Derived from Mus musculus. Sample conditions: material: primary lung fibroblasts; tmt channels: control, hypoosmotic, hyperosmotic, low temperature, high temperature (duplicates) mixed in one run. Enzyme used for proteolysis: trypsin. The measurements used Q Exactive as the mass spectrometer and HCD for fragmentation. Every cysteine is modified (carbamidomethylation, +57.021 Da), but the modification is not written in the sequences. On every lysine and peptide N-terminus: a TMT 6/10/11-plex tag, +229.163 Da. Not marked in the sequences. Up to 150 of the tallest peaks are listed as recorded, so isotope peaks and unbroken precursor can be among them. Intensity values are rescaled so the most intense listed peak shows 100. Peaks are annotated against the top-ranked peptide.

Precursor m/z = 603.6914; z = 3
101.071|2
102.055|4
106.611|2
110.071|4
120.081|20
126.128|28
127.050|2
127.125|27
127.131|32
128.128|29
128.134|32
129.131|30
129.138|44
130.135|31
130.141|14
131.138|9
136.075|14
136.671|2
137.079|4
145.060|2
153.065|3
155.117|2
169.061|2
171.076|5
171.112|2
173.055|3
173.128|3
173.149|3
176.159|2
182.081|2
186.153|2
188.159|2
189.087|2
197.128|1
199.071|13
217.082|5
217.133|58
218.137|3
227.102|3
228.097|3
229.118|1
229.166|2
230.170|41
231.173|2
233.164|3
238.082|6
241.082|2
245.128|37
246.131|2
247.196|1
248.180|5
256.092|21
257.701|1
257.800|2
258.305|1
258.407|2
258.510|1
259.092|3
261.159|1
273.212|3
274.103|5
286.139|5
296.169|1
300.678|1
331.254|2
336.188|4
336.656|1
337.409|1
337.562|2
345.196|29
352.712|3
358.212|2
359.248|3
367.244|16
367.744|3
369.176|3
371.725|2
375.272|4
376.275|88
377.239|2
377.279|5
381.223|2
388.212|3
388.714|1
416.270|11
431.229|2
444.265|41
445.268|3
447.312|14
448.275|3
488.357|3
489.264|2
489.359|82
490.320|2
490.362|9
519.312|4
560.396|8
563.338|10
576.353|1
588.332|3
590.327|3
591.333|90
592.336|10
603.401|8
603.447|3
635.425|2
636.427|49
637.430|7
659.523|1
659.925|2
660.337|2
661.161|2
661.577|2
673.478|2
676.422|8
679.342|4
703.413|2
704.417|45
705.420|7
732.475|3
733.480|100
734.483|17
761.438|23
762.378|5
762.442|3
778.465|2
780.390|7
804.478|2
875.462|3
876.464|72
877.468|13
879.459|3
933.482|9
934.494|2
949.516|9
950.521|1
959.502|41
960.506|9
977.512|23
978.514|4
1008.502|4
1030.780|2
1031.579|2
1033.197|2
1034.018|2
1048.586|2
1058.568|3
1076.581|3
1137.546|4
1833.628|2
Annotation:
733.48 y4
591.33 b3
376.28 y1
489.36 y2
876.46 b6
217.13 internal-PF-CO
636.43 y3
704.42 b4
129.14 reporter
959.50 b7-H2O
230.17 cleaved tag
444.27 b2
245.13 internal-PF
128.13 reporter
127.13 reporter
130.14 reporter
129.13 reporter
128.13 reporter
345.20 b1
126.13 reporter
127.13 reporter
761.44 b5
977.51 b7
256.09 internal-GDT-H2O
120.08 imm(F)
734.48 y4 isotope
367.24 y4++
130.14 reporter
199.07 internal-DT-H2O
877.47 b6 isotope
416.27 a2
592.34 b3 isotope
563.34 a3
131.14 reporter
960.51 b7-H2O isotope
949.52 a7
490.36 y2 isotope
676.42 a4
637.43 y3 isotope
705.42 b4 isotope
377.28 y1 isotope
217.08 internal-DT
286.14 internal-LGD
274.10 internal-GDT
978.51 b7 isotope
233.16 internal-FL-CO
218.14 internal-PF-CO isotope
762.44 b5 isotope
1076.58 b8
173.06 internal-GD
367.74 y4++ isotope
1058.57 b8-H2O
445.27 b2 isotope
359.25 y1-NH3
246.13 internal-PF isotope
1048.59 a8
171.11 internal-LG
358.21 internal-PFI
189.09 internal-DT-CO
145.06 internal-GD-CO
231.17 cleaved tag isotope
261.16 internal-FL
197.13 internal-VP
950.52 a7 isotope
Peptide: DVFLGDTVPFIK, probability 99%
Calculated monoisotopic mass: 1808.0490 Da
Precursor mass error: +1.9 ppm
Explained intensity: 84%
Source protein: PDZ domain-containing protein 8 (Pdzd8, B9EJ80)
Location: 146-157
Protein's organism: Mus musculus
Observed mass: 1808.052 Da
Residues the ladder does not order: none